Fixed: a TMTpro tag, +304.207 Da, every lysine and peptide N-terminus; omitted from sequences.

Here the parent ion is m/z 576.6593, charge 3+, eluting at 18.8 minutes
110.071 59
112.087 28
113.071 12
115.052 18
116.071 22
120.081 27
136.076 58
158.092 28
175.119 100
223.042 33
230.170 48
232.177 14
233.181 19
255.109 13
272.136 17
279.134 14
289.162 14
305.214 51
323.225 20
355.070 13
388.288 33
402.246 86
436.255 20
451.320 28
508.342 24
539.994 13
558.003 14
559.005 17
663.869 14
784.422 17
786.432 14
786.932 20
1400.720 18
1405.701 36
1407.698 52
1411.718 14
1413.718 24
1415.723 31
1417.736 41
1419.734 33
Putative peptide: MKQSQDLNR - secure
Mods: only the fixed ones; Theoretical neutral mass: 1726.9645 Da; Precursor error: -4.9 ppm; Cleavages seen: 4 of 8; Source protein: Mitochondrial fission regulator 1-like (MTFR1L, Q9H019); Protein's organism: Homo sapiens; Neutral mass: 1726.956 Da; Order not fixed by the main ion series: K2-D6
Identified fragments: immonium R-NH3 at 112.09; y1-NH3 at 158.09; y1 at 175.12; y2-NH3 at 272.14; y2 at 289.16; tag ion at 305.21; y3 at 402.25; b1 at 436.26; b6^2 at 663.87

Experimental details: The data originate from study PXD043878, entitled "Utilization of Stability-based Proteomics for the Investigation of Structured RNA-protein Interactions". The sample material stems from Homo sapiens. Sample details: strain: LNCaP; material: nuclear lysate. Proteins were digested with trypsin. Data were collected with HCD fragmentation on Orbitrap Exploris 480.